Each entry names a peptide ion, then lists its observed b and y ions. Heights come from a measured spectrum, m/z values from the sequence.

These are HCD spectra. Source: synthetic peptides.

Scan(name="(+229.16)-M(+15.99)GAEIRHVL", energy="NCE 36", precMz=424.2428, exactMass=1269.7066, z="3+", mz=[132.102,231.170,262.669,319.211,368.229,377.206,434.227,447.761,452.250,505.264,520.779,524.330,570.313,634.307,637.414,747.391,766.457,894.516,903.492], relInt=[31,22,3,16,6,9,48,5,100,15,45,52,62,22,15,8,11,5,6], annotation=["y(1)","y(2)","y(4)²⁺","y(5)²⁺","y(3)","b(1)","b(2)","y(8)²⁺","b(6)²⁺","b(3)","b(7)²⁺","y(4)","b(8)²⁺","b(4)","y(5)","b(5)","y(6)","y(8)","b(6)"])

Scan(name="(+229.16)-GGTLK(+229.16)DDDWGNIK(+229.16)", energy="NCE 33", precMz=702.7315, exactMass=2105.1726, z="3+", mz=[376.276,445.261,489.360,515.818,558.345,573.332,603.403,630.845,660.424,809.417,846.503,865.959,961.530,1076.557,1191.584], relInt=[35,3,12,42,3,100,3,52,6,10,30,8,45,14,3], annotation=["y(1)","b(3)","y(2)","b(6)²⁺","b(4)","b(7)²⁺","y(3)","b(8)²⁺","y(4)","b(11)²⁺","y(5)","b(12)²⁺","y(6)","y(7)","y(8)"])

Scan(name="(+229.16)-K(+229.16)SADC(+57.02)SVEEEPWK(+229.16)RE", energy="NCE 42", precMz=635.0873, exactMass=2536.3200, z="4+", mz=[148.060,294.218,304.162,331.213,337.734,373.252,424.253,430.766,472.779,510.781,537.301,554.297,587.428,601.822,603.831,661.419,666.343,668.353,674.460,715.878,732.874,745.396,759.393,797.395,839.409,847.499,860.524,896.922,932.441,944.552,975.957,1020.555,1073.594,1107.587,1202.637,1331.679], relInt=[3,11,8,2,14,10,1,100,87,29,18,68,4,11,31,3,5,39,1,3,19,3,3,10,7,2,6,2,1,11,2,1,4,2,4,2], annotation=["y(1)","b(1)²⁺","y(2)","y(3)²⁺","b(2)²⁺","b(3)²⁺","y(4)²⁺","b(4)²⁺","y(5)²⁺","b(5)²⁺","y(6)²⁺","b(6)²⁺","b(1)","y(7)²⁺","b(7)²⁺","y(3)","y(8)²⁺","b(8)²⁺","b(2)","y(9)²⁺","b(9)²⁺","b(13)³⁺","y(10)²⁺","b(10)²⁺","y(11)²⁺","y(4)","b(4)","y(12)²⁺","y(13)²⁺","y(5)","y(14)²⁺","b(5)","y(6)","b(6)","y(7)","y(8)"])

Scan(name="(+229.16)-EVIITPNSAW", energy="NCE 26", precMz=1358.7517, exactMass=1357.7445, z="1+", mz=[359.213,458.281,571.365,574.262,675.310,684.449,785.497,788.394,901.478,996.593,1083.625,1154.662], relInt=[3,10,29,11,7,50,100,1,2,6,9,25], annotation=["b(1)","b(2)","b(3)","y(5)","y(6)","b(4)","b(5)","y(7)","y(8)","b(7)","b(8)","b(9)"])

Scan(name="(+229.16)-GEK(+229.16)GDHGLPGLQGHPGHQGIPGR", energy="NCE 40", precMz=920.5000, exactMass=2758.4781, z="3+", mz=[175.119,329.193,416.234,473.274,499.299,541.803,570.314,626.856,627.357,703.893,754.397,764.416,821.438,824.465,918.490,945.541,1082.599,1112.571,1139.621,1252.705,1410.735,1507.788], relInt=[14,36,6,59,14,18,63,29,26,16,12,11,9,9,100,32,10,22,19,9,9,25], annotation=["y(1)","y(3)","b(2)","b(5)²⁺","y(5)","b(6)²⁺","b(7)²⁺","b(8)²⁺","y(6)","b(10)²⁺","y(15)²⁺","y(7)","y(8)","b(12)²⁺","y(9)","b(5)","b(6)","y(11)","b(7)","b(8)","y(14)","y(15)"])

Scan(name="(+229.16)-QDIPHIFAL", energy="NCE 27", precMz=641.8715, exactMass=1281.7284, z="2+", mz=[203.139,350.207,410.729,463.292,467.271,473.256,540.806,576.324,586.340,600.350,683.393,697.403,810.487,820.451,933.536], relInt=[1,3,100,2,77,9,64,71,17,1,3,6,2,13,4], annotation=["y(2)","y(3)","b(5)²⁺","y(4)","b(6)²⁺","b(2)","b(7)²⁺","b(8)²⁺","b(3)","y(5)","b(4)","y(6)","y(7)","b(5)","b(6)"])

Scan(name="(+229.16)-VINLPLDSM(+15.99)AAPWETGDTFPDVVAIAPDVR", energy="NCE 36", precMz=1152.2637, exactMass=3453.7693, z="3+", mz=[175.119,274.187,329.239,442.323,486.267,556.366,557.304,669.450,741.425,840.494,879.586,939.562,994.613,1081.646,1151.642,1228.681,1298.710,1299.718,1370.755,1399.758,1571.806,1672.854], relInt=[13,100,15,14,31,28,74,93,31,12,18,17,39,12,73,5,14,21,61,11,11,4], annotation=["y(1)","y(2)","b(1)","b(2)","y(4)","b(3)","y(5)","b(4)","y(7)","y(8)","b(6)","y(9)","b(7)","b(8)","y(11)","b(9)","y(12)","b(10)","b(11)","y(13)","y(15)","y(16)"])

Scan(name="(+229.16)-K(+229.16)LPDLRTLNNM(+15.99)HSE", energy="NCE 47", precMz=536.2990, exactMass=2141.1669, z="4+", mz=[148.060,235.092,294.218,350.760,372.151,394.597,399.286,428.280,456.800,465.974,503.989,513.342,542.003,587.428,698.458,700.512,755.479,812.501,912.592], relInt=[22,12,26,24,5,4,2,3,100,3,19,6,19,8,3,3,16,6,7], annotation=["y(1)","y(2)","b(1)²⁺","b(2)²⁺","y(3)","b(6)³⁺","b(3)²⁺","b(7)³⁺","b(4)²⁺","b(8)³⁺","b(9)³⁺","b(5)²⁺","b(10)³⁺","b(1)","b(8)²⁺","b(2)","b(9)²⁺","b(10)²⁺","b(4)"])

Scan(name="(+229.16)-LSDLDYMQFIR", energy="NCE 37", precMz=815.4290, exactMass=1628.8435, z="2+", mz=[175.119,288.203,343.254,430.286,435.271,545.313,563.330,658.397,694.370,773.424,857.434,936.488,972.461,1067.528,1085.545,1195.587,1200.572,1287.604,1342.655,1455.739], relInt=[61,6,67,30,10,66,7,12,7,96,100,53,12,33,53,21,11,36,8,13], annotation=["y(1)","y(2)","b(1)","b(2)","y(3)","b(3)","y(4)","b(4)","y(5)","b(5)","y(6)","b(6)","y(7)","b(7)","y(8)","b(8)","y(9)","y(10)","b(9)","b(10)"])

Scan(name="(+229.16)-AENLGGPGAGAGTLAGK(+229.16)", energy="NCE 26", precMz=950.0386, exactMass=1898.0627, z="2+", mz=[301.207,376.276,430.250,433.297,504.334,544.293,564.832,593.343,617.418,621.854,657.377,678.396,714.398,718.466,735.417,771.420,775.488,799.939,846.525,868.473,903.546,925.494,974.583,996.531,1031.605,1053.553,1124.590,1128.657,1181.611,1185.679,1242.700,1282.659,1355.784,1395.743,1466.780,1469.827,1523.802,1598.870], relInt=[28,46,43,64,57,54,12,6,27,5,100,9,62,8,5,94,47,8,19,7,85,24,16,63,10,21,35,80,10,55,95,14,23,24,27,26,13,14], annotation=["b(1)","y(1)","b(2)","y(2)","y(3)","b(3)","y(11)²⁺","y(12)²⁺","y(4)","y(13)²⁺","b(4)","y(14)²⁺","b(5)","y(5)","y(15)²⁺","b(6)","y(6)","y(16)²⁺","y(7)","b(7)","y(8)","b(8)","y(9)","b(9)","y(10)","b(10)","b(11)","y(11)","b(12)","y(12)","y(13)","b(13)","y(14)","b(14)","b(15)","y(15)","b(16)","y(16)"])

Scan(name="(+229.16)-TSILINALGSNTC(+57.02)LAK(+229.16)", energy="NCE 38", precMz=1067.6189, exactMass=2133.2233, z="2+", mz=[331.218,376.276,418.250,447.313,531.334,560.397,644.418,720.428,757.502,821.475,871.545,935.518,942.582,1022.550,1055.666,1079.572,1112.688,1192.656,1263.693,1377.736,1490.820], relInt=[25,69,63,39,84,16,100,15,35,14,33,8,21,8,8,20,4,9,4,7,2], annotation=["b(1)","y(1)","b(2)","y(2)","b(3)","y(3)","b(4)","y(4)","b(5)","y(5)","b(6)","y(6)","b(7)","y(7)","b(8)","y(8)","b(9)","y(9)","y(10)","y(11)","y(12)"])